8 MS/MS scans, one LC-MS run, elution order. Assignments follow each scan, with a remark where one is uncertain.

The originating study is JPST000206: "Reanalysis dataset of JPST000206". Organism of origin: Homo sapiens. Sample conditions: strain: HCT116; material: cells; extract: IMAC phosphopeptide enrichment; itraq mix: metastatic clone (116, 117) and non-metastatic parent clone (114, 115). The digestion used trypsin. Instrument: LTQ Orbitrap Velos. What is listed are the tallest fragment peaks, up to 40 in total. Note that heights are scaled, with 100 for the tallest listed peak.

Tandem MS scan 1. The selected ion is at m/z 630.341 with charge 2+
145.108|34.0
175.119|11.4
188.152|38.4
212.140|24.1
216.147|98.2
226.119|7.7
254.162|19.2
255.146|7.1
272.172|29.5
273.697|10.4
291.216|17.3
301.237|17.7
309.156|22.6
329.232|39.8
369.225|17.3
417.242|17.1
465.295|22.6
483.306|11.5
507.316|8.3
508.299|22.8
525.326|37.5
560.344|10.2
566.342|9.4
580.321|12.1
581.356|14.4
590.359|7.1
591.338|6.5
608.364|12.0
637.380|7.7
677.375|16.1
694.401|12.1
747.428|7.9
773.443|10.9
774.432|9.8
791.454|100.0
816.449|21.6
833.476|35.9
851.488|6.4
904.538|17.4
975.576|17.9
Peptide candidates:
1) [iTRAQ4plex]-ALPQT[Phospho]PRPR (confidence 99%)
Theoretical neutral mass: 1258.6669 Da
Intensity explained: 54%
Backbone bonds with an ion: 5 of 8
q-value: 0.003
Protein match: Serine/arginine repetitive matrix protein 2 (SRRM2, Q9UQ35)
Residues: 1488-1496
Measured neutral mass: 1258.667 Da
Fragment assignments:
ion	m/z
b1	216.147
b2	329.232
a1	188.152
y4	525.326
y7-H3PO4	833.476
cleaved tag	145.108
y2	272.172
y4-NH3	508.299
y2-H2O	254.162
a2	301.237
y7-H3PO4²⁺	417.242
parent-H3PO4²⁺	581.356
y5-H3PO4	608.364
y1	175.119
y4-H2O	507.316
b5-H3PO4	637.380
internal-PQ	226.119
y2-NH3	255.146

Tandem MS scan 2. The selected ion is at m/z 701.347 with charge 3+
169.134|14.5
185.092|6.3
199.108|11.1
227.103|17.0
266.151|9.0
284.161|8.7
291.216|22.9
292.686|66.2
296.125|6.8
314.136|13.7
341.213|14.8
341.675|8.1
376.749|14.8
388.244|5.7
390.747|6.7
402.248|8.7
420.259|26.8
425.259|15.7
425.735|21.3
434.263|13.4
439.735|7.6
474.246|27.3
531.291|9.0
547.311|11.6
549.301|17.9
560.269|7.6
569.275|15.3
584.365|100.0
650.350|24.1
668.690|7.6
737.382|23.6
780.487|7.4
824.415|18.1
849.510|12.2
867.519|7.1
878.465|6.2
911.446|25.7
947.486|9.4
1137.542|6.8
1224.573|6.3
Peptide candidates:
1) [iTRAQ4plex]-SRLT[Phospho]PVSPESSSTEEK[iTRAQ4plex] (confidence 98%)
Theoretical neutral mass: 2101.0184 Da
Intensity explained: 88%
Backbone bonds with an ion: 11 of 15
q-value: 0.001
Protein match: Sequestosome-1 (SQSTM1, Q13501)
Residues: 266-281
Measured neutral mass: 2101.019 Da
Fragment assignments:
ion	m/z
b4-H3PO4	584.365
b4-H3PO4²⁺	292.686
b7-H2O²⁺	474.246
y2	420.259
y7	911.446
y4	650.350
y5	737.382
y1	291.216
y6	824.415
y3	549.301
internal-PE	227.103
y9²⁺	569.275
b5-H3PO4²⁺	341.213
internal-SPE	314.136
b7-H3PO4²⁺	434.263
b9-H3PO4²⁺	547.311
internal-PE-CO	199.108
b7-H2O	947.486
y3-H2O²⁺	266.151
y3-H2O	531.291
internal-PVS	284.161
y2-H2O	402.248
b4²⁺	341.675
b6²⁺	439.735
y9-H2O²⁺	560.269
parent-H3PO4³⁺	668.690
b6-H3PO4	780.487
b7-H3PO4	867.519
internal-SPE-H2O	296.125
y9	1137.542
b6-H3PO4²⁺	390.747
y10	1224.573
internal-SP	185.092
b6	878.465
b2	388.244

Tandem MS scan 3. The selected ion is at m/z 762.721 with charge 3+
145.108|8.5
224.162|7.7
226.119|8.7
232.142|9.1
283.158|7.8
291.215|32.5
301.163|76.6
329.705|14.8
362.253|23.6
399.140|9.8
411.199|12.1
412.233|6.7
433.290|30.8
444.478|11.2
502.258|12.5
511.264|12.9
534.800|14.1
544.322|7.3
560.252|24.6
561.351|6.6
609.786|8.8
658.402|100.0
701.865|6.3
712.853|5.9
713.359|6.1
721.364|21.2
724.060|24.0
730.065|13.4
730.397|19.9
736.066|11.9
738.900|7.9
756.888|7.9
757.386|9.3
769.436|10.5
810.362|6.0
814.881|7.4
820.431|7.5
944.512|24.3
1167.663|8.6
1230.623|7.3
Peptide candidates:
1) [iTRAQ4plex]-SS[Phospho]PSARPPDVPGQQPQAAK[iTRAQ4plex] (confidence 98%)
Theoretical neutral mass: 2285.1409 Da
Intensity explained: 78%
Backbone bonds with an ion: 10 of 18
Protein match: E3 ubiquitin-protein ligase ZFP91 (ZFP91, Q96JP5)
Residues: 82-100
Measured neutral mass: 2285.141 Da
Fragment assignments:
ion	m/z
y5	658.402
b2-H3PO4	301.163
y1	291.215
y3	433.290
b9²⁺	560.252
y17²⁺	944.512
y2	362.253
parent-H3PO4³⁺ 13C	730.397
y5²⁺	329.705
y9²⁺	534.800
parent-H3PO4³⁺	730.065
b9-H3PO4²⁺	511.264
internal-PGQQ	411.199
y6-NH3	769.436
b2	399.140
b1	232.142
b10²⁺	609.786
internal-QP	226.119
y10	1167.663
cleaved tag	145.108
y13²⁺	738.900
b14²⁺	814.881
y4-NH3	544.322
internal-PSAR	412.233
y4	561.351
b13-H3PO4²⁺	701.865
b6	810.362

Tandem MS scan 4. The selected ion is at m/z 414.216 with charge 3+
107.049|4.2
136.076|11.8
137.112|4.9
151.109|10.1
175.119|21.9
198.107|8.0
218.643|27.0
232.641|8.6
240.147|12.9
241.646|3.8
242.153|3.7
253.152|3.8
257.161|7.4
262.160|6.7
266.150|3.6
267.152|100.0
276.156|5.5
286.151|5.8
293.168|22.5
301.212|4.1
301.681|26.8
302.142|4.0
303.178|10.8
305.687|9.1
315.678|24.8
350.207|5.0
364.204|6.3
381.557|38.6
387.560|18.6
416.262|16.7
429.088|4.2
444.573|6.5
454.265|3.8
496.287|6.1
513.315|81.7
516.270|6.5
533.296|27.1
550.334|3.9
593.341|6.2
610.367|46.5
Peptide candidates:
1) [iTRAQ4plex]-RYS[Phospho]PPIQR (confidence 99%)
Theoretical neutral mass: 1239.6247 Da
Intensity explained: 71%
Backbone bonds with an ion: 7 of 7
Protein match: Serine/arginine repetitive matrix protein 1 (SRRM1, Q8IYB3)
Residues: 595-602
Measured neutral mass: 1239.626 Da
Fragment assignments:
ion	m/z
b3-H3PO4²⁺	267.152
y4	513.315
y5	610.367
parent-H3PO4³⁺	381.557
b3-H3PO4	533.296
b4-H3PO4²⁺	315.678
y1	175.119
y3	416.262
imm Y	136.076
y2	303.178
b1²⁺	151.109
y5²⁺	305.687
b2²⁺	232.641
y4²⁺	257.161
b5-H3PO4²⁺	364.204
y5-NH3	593.341
y4-NH3	496.287
y2-NH3	286.151
b1	301.212
internal-IQ	242.153

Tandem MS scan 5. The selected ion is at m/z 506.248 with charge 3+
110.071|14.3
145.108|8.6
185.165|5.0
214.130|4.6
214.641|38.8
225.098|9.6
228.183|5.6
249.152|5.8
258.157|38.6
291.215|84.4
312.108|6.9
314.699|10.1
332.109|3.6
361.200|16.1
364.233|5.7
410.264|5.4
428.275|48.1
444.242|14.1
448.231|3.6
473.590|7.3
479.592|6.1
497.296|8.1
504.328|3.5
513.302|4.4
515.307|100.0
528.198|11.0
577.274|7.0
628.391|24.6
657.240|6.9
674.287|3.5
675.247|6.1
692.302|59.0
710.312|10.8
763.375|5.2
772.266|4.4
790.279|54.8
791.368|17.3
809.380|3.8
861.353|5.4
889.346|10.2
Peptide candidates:
1) [iTRAQ4plex]-S[Phospho]FSEDVISHK[iTRAQ4plex] (confidence 99%)
Theoretical neutral mass: 1515.7214 Da
Intensity explained: 90%
Backbone bonds with an ion: 7 of 9
Measured neutral mass: 1515.722 Da
Fragment assignments:
ion	m/z
y3	515.307
y1	291.215
b5-H3PO4	692.302
b5	790.279
y2	428.275
y2²⁺	214.641
y3²⁺	258.157
y4	628.391
b6-H3PO4	791.368
b2-H3PO4	361.200
imm H	110.071
b3-H2O	528.198
b6	889.346
y4²⁺	314.699
internal-SH	225.098
cleaved tag	145.108
y3-H2O	497.296
parent-H3PO4³⁺	473.590
b4-H3PO4	577.274
b1	312.108
b4-H2O	657.240
b4	675.247
y3-H2O²⁺	249.152
y5²⁺	364.233
y2-H2O	410.264
a6	861.353
b5-H2O	772.266
b3-H3PO4	448.231
internal-SED	332.109

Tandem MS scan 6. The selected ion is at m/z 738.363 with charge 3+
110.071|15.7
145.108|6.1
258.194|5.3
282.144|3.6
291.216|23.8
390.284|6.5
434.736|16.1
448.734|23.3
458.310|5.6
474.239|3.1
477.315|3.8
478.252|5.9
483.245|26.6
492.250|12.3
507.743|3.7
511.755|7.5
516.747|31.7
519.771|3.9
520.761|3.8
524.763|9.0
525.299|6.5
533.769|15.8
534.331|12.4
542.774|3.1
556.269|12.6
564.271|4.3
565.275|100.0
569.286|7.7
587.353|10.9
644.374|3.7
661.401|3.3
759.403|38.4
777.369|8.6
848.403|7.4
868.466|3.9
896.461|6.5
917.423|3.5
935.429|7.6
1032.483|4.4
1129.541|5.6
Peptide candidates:
1) [iTRAQ4plex]-LSLEGDHSTPPSAY[Phospho]GSVK[iTRAQ4plex] (confidence 99%)
Theoretical neutral mass: 2212.0657 Da
Intensity explained: 85%
Backbone bonds with an ion: 16 of 17
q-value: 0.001
Measured neutral mass: 2212.067 Da
Fragment assignments:
ion	m/z
y9²⁺	565.275
b6	759.403
y8²⁺	516.747
b8-H2O²⁺	483.245
y1	291.216
b7²⁺	448.734
b9-H2O²⁺	533.769
imm H	110.071
y9-H2O²⁺	556.269
y4	534.331
b8²⁺	492.250
b4	587.353
y5	777.369
y7	935.429
y6	848.403
b7	896.461
y2	390.284
cleaved tag	145.108
b3	458.310
y9	1129.541
b1	258.194
y8	1032.483
a7	868.466
y3	477.315
y8-H2O²⁺	507.743
b5	644.374
internal-PPS	282.144
y7-H2O	917.423
b9²⁺	542.774

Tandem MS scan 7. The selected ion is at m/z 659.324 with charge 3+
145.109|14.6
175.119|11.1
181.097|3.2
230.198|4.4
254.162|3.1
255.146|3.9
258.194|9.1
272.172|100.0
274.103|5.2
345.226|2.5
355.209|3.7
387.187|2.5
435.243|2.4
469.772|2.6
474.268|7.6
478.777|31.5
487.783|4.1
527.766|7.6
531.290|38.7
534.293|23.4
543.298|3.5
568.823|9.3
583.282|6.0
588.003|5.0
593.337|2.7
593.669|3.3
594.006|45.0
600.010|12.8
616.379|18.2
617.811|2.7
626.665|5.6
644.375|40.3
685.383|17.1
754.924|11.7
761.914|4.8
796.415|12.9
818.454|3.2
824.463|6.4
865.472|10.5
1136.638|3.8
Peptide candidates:
1) [iTRAQ4plex]-ISEGLPT[Phospho]PTK[iTRAQ4plex]MT[Phospho]PR (confidence 95%)
Theoretical neutral mass: 1974.9495 Da
Intensity explained: 63%
Backbone bonds with an ion: 8 of 13
Protein match: Retinoblastoma-associated protein (RB1, P06400)
Residues: 815-828
Measured neutral mass: 1974.950 Da
Fragment assignments:
ion	m/z
y2	272.172
b5	644.375
b4	531.290
y7-H3PO4²⁺	478.777
a5	616.379
cleaved tag	145.109
y1	175.119
b1	258.194
b3	474.268
y7²⁺	527.766
b7-H3PO4	824.463
parent-H3PO4³⁺	626.665
internal-SEG	274.103
a1	230.198
y2-NH3	255.146
y3-H3PO4	355.209
y2-H2O	254.162
y9-H3PO4²⁺	617.811
internal-SEGL	387.187
b2	345.226

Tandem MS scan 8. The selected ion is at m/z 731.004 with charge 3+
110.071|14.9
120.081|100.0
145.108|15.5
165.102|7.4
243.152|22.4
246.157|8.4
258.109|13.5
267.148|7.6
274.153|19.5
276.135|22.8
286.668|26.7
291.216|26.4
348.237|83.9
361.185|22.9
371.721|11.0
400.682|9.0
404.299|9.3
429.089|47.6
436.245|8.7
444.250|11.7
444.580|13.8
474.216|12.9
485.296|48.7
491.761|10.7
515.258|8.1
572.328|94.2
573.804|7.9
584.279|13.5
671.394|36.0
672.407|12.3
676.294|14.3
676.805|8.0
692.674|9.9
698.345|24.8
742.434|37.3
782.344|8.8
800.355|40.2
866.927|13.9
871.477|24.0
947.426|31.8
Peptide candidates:
1) [iTRAQ4plex]-ESPGS[Phospho]SEFFQEAVSHGK[iTRAQ4plex] (confidence 50%)
2) [iTRAQ4plex]-ESPGSS[Phospho]EFFQEAVSHGK[iTRAQ4plex] (confidence 50%)
Protein match: Mesoderm induction early response protein 1 (MIER1, Q8N108)
Residues: 487-503
Measured neutral mass: 2189.990 Da
Fragment assignments (best match):
ion	m/z
imm F	120.081
y4	572.328
y2	348.237
y3	485.296
b7-H3PO4	800.355
y6	742.434
y5	671.394
b8-H3PO4	947.426
y4²⁺	286.668
y1	291.216
parent-H3PO4³⁺	698.345
y7	871.477
b2	361.185
internal-FQ	276.135
y3²⁺	243.152
b1	274.153
cleaved tag	145.108
imm H	110.071
y15-H3PO4²⁺	866.927
internal-QE	258.109
b5-H3PO4	584.279
y5 13C	672.407
y6²⁺	371.721
y8-NH3²⁺	491.761
y7²⁺	436.245
a1	246.157
b4	515.258
y9²⁺	573.804